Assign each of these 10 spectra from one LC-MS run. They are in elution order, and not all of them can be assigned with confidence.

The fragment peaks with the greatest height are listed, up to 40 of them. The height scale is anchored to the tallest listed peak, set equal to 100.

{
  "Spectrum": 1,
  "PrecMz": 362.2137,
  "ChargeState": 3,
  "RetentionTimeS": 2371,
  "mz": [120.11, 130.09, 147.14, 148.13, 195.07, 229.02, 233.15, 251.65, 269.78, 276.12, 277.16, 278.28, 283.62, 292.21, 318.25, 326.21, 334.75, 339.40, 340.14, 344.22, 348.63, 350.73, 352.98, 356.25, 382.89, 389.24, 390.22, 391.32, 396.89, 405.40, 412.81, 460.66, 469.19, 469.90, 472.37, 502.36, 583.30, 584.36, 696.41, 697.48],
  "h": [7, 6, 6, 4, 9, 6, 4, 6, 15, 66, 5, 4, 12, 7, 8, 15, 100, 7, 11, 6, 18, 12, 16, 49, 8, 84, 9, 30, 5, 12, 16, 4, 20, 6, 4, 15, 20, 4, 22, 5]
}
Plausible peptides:
1) FIHGQILTR (0.99)
PTMs: none
Share of listed intensity explained: 60%
Bond coverage: 6 of 8
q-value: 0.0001
From protein: PTS system fructose-specific EIIB component (levE, P26380)
Protein positions: 13-21
Measured neutral mass: 1083.619 Da
Order taken from the database: G4-Q5, T8-R9
Peak identities: y3 = 389.24, y2 = 276.12, precursor-H2O+++ = 356.25, b6 = 696.41, b5 = 583.30, y8++ = 469.19, b6++ = 348.63, y7++ = 412.81, y4 = 502.36, b7++ = 405.40, b5-NH3++ or b5-H2O++ = 283.62, b6-NH3++ or b6-H2O++ = 340.14, y3 M+1 = 390.22, y3++ = 195.07, b5++ = 292.21, y4++ = 251.65, y6++ = 344.22, b6 M+1 = 697.48, a2 = 233.15, b5 M+1 = 584.36

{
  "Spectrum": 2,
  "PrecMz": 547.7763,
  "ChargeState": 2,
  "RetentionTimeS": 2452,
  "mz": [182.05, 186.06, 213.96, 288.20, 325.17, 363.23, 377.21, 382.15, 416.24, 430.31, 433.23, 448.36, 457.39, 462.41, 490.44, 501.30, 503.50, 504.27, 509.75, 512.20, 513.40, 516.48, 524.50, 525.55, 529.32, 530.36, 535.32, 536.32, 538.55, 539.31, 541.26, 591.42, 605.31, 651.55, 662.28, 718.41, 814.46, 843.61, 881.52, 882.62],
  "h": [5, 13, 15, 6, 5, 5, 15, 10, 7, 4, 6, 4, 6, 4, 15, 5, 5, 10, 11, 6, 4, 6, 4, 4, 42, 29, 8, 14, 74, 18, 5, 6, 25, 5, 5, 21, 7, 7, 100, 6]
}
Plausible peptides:
1) NVYLTAEER (0.99)
PTMs: none
Share of listed intensity explained: 58%
Bond coverage: 5 of 8
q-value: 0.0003
From protein: Pantothenate synthetase (panC, P52998)
Protein positions: 188-196
Measured neutral mass: 1093.538 Da
Order taken from the database: N1-V2, E7-R9
Peak identities: y7 = 881.52, precursor-H2O++ = 538.55, y5 = 605.31, y6 = 718.41, b4 = 490.44, b3 = 377.21, b2 = 213.96, a2 = 186.06, y4 = 504.27, y3-NH3 = 416.24, y7 M+1 = 882.62, y3 = 433.23, b5 = 591.42, b6 = 662.28

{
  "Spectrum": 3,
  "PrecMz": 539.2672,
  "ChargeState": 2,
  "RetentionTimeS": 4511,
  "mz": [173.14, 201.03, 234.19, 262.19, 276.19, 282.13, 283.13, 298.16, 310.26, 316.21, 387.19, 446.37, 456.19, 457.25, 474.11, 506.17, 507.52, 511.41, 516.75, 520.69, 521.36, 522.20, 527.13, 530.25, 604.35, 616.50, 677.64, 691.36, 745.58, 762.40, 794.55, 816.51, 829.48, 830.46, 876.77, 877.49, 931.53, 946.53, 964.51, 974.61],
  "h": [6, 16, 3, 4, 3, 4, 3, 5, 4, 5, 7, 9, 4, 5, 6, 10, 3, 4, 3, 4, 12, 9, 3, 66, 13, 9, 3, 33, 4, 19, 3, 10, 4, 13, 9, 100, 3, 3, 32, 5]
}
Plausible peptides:
1) LSDASFFYK (0.99)
PTMs: none
Share of listed intensity explained: 70%
Bond coverage: 8 of 8
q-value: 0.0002
From protein: Glycine--tRNA ligase beta subunit (glyS, P54381)
Protein positions: 324-332
Measured neutral mass: 1076.520 Da
Order taken from the database: none
Peak identities: y7 = 877.49, precursor-H2O++ = 530.25, y5 = 691.36, y8 = 964.51, y6 = 762.40, b2 = 201.03, y4 = 604.35, b4 = 387.19, a2 = 173.14, b3 = 316.21, b3-H2O = 298.16, y3 = 457.25, b5-H2O = 456.19, y2 = 310.26, y8-H2O = 946.53, b8 = 931.53

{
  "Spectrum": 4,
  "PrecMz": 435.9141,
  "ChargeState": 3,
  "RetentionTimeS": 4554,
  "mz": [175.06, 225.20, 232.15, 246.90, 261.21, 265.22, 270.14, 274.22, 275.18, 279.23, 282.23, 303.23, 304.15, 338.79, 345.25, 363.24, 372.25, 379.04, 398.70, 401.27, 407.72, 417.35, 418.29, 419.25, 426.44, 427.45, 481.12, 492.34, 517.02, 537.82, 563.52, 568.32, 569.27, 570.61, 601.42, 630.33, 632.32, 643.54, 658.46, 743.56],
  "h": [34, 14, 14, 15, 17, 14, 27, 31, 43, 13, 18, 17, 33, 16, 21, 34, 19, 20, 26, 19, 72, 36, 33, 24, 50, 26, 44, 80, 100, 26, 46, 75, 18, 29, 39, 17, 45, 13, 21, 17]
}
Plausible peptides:
1) RLSDGTLAFIGR (0.99)
PTMs: none
Share of listed intensity explained: 40%
Bond coverage: 8 of 11
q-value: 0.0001
From protein: Surfactin synthase subunit 2 (srfAB, Q04747)
Protein positions: 1885-1896
Measured neutral mass: 1304.720 Da
Order taken from the database: R1-L2, S3-G5
Peak identities: y4 = 492.34, b8++ = 407.72, y5 = 563.52, b9++ = 481.12, y1 = 175.06, b2 = 270.14, b8-H2O++ = 398.70, b10++ = 537.82, y3 = 345.25, b7++ = 372.25, y5++ = 282.23, b7 = 743.56, b6 = 630.33, y6++ = 338.79, y4++ = 246.90, y2 = 232.15, b5++ = 265.22

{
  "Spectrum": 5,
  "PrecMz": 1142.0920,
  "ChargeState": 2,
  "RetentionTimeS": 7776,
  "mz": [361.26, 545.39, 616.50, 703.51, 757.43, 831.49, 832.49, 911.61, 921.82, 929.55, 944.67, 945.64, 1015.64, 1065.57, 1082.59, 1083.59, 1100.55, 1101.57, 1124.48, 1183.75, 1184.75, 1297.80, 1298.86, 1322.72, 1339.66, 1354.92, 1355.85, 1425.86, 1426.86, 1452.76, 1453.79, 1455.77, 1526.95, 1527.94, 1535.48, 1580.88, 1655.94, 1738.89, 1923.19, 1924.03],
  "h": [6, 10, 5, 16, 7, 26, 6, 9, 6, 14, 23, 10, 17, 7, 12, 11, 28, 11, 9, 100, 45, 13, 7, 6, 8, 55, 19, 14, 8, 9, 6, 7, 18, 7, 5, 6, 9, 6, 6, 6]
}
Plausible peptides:
1) GVDVAWETAGNPAALQSALASVR (0.99)
PTMs: none
Share of listed intensity explained: 93%
Bond coverage: 14 of 22
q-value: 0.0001
From protein: Sorbitol dehydrogenase (gutB, Q06004)
Protein positions: 241-263
Measured neutral mass: 2282.169 Da
Order taken from the database: G1-A5, P12-A13, L19-A20, S21-R23
Peak identities: y12 = 1183.75, y14 = 1354.92, y12 M+1 = 1184.75, b11 = 1100.55, y8 = 831.49, y9 = 944.67, y14 M+1 = 1355.85, y16 = 1526.95, y10 = 1015.64, y7 = 703.51, b9 = 929.55, y15 = 1425.86, y13 = 1297.80, b11-H2O = 1082.59, b11 M+1 = 1101.57, y5 = 545.39, y9 M+1 = 945.64, y17 = 1655.94, b15 = 1452.76, b9-H2O = 911.61, b14 = 1339.66, y15 M+1 = 1426.86, y16 M+1 = 1527.94, y13 M+1 = 1298.86, b7 = 757.43, b14-NH3 = 1322.72, b20 = 1923.19, b15 M+1 = 1453.79, y8 M+1 = 832.49, b18 = 1738.89, y3 = 361.26, b16 = 1580.88, y18++ = 921.82, b20 M+1 = 1924.03, y6 = 616.50

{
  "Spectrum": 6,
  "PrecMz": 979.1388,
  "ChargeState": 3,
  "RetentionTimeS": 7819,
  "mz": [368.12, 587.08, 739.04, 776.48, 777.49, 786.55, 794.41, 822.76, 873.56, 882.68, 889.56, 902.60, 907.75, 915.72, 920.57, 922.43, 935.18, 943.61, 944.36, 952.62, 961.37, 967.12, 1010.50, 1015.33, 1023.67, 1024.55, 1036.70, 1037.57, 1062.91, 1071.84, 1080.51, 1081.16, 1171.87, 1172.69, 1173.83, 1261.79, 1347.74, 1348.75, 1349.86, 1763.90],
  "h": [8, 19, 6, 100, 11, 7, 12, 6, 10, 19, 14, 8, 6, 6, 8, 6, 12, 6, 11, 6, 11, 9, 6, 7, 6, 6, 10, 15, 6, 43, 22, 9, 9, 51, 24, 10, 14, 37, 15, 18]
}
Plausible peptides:
1) TPVQWDATENGGFTTGTPWIPVAGNYR (0.60)
Measured neutral mass: 2934.395 Da
Peak identities: y7 = 776.48, y10 = 1172.69, b20-H2O++ = 1071.84, y10 M+1 = 1173.83, b20++ = 1080.51, b17++ = 882.68, y10++ = 587.08, b17 = 1763.90, y8 = 889.56, b15-H2O++ = 794.41, y7 M+1 = 777.49, b17-H2O++ = 873.56

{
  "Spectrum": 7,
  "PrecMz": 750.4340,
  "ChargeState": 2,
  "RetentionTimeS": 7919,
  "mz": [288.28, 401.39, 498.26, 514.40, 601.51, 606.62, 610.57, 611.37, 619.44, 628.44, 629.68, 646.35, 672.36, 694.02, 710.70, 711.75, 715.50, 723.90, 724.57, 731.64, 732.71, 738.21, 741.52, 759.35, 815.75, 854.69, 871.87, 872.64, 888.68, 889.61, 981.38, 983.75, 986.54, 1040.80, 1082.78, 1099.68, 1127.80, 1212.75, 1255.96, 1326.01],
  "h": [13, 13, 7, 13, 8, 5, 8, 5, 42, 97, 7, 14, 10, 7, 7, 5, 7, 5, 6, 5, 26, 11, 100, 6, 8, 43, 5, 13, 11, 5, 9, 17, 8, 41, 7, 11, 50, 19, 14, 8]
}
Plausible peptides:
1) LMQSGEIINLILR (0.65)
2) LMQSGEIINLIIR (0.30)
Measured neutral mass: 1498.853 Da
Peak identities (top candidate): y5 or y11++ = 628.44, y10 = 1127.80, y7 = 854.69, y11-H2O++ = 619.44, y9 = 1040.80, b11 = 1212.75, y8 = 983.75, y11 = 1255.96, b6 = 646.35, y2 = 288.28, y4 = 514.40, b8 = 872.64, y3 = 401.39, b10 = 1099.68, b9 = 986.54, b12 = 1326.01, y5-H2O = 610.57, y12++ = 694.02, b10-NH3 = 1082.78, y6-NH3 = 724.57, b7 = 759.35

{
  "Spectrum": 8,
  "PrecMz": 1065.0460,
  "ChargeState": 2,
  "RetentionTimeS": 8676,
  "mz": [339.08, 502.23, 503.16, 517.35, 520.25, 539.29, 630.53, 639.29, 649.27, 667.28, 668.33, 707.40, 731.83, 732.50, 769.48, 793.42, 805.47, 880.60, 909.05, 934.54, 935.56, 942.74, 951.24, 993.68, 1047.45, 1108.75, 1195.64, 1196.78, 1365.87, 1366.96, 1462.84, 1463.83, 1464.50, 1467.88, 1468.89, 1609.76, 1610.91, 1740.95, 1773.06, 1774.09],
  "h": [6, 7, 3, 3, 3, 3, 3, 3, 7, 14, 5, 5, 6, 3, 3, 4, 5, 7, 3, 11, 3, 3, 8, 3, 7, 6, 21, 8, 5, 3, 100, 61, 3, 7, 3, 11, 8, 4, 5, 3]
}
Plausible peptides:
1) EVQYFPGLSDLSYLQLEK (0.99)
PTMs: none
Share of listed intensity explained: 86%
Bond coverage: 12 of 17
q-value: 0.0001
From protein: Uncharacterized protein YqjN (yqjN, P54551)
Protein positions: 448-465
Measured neutral mass: 2128.077 Da
Order taken from the database: E1-V2, G7-L8, S12-Y13, L16-K18
Peak identities: y13 = 1462.84, y13 M+1 = 1463.83, y10 = 1195.64, b5 = 667.28, y14 = 1609.76, b8 = 934.54, y16++ = 951.24, y14 M+1 = 1610.91, y10 M+1 = 1196.78, b4-H2O = 502.23, y7 = 880.60, b5-H2O = 649.27, b3-H2O = 339.08, y9 = 1108.75, b5 M+1 = 668.33, y12 = 1365.87, y14++ = 805.47, y15 = 1773.06, b15 = 1740.95, y12 M+1 = 1366.96, a5 = 639.29, y5 = 630.53, y15 M+1 = 1774.09, y8 = 993.68, y4 = 517.35, b4 = 520.25, b8 M+1 = 935.56

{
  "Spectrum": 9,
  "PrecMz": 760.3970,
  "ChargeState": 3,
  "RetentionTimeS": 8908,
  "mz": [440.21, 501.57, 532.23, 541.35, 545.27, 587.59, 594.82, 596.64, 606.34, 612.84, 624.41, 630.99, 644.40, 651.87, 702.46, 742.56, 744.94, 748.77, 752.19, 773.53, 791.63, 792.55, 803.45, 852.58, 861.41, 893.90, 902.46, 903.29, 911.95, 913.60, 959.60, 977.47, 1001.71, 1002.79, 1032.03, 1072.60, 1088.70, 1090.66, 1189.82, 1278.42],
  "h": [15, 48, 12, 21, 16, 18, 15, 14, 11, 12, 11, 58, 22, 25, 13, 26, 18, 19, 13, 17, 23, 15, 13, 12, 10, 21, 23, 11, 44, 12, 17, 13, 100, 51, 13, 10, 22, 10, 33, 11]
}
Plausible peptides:
1) EQSITTMWLTSPLFNQLAAK (0.90)
PTMs: none
Share of listed intensity explained: 66%
Bond coverage: 7 of 19
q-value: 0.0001
From protein: Surfactin synthase subunit 2 (srfAB, Q04747)
Protein positions: 694-713
Measured neutral mass: 2278.169 Da
Order taken from the database: E1-I4, T6-W8, P12-F14, N15-K20
Peak identities: y9 = 1001.71, b11-H2O++ = 630.99, y9 M+1 = 1002.79, y9++ = 501.57, y16++ = 911.95, y11 = 1189.82, y12++ = 651.87, y7 or b7 = 791.63, y10 = 1088.70, y6 = 644.40, b5-H2O = 541.35, b10-H2O++ = 587.59, b13++ or y13++ = 744.94, y7-H2O or b7-H2O = 773.53, y10++ = 545.27, b10++ = 596.64, b8 = 977.47, y15++ = 861.41, b9-H2O = 1072.60, b9 = 1090.66

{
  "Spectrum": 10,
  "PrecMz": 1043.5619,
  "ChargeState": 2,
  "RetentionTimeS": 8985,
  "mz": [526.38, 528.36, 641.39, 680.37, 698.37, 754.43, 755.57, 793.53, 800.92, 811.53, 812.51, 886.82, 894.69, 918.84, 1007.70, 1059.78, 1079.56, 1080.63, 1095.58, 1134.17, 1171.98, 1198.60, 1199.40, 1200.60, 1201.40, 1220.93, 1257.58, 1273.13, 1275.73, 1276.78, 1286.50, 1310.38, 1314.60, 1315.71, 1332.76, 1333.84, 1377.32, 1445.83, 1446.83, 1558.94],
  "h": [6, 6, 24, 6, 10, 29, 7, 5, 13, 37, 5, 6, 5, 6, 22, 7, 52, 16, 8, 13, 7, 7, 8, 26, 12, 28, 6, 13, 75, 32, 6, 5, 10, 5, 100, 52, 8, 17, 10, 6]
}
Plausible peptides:
1) DIDLALLGPVPTNFSDITGK (0.90)
PTMs: none
Share of listed intensity explained: 70%
Bond coverage: 5 of 19
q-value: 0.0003
From protein: Transcriptional dual regulator GltC (gltC, P20668)
Protein positions: 140-159
Measured neutral mass: 2085.109 Da
Order taken from the database: D1-A5, P9-V10, P11-K20
Peak identities: y13 = 1332.76, y12 = 1275.73, y10 = 1079.56, y13 M+1 = 1333.84, b8 = 811.53, y12 M+1 = 1276.78, b7 = 754.43, b6 = 641.39, b10 = 1007.70, y14 = 1445.83, y10 M+1 = 1080.63, y14 M+1 = 1446.83, b7 M+1 = 755.57, y15 = 1558.94, y12-H2O = 1257.58, b5 = 528.36, b8 M+1 = 812.51, b8-H2O = 793.53

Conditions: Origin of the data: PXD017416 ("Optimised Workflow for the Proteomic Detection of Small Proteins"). Source organism: Bacillus subtilis subsp. subtilis str. 168. Sample conditions: strain: 168 trp+; material: cells; extract: trypsin digest; method: LTQ Orbitrap Elite, CID. Digestion of the proteins employed trypsin. Fragment ions were generated by CID. Low-resolution MS/MS; allow 0.5 m/z on fragment masses.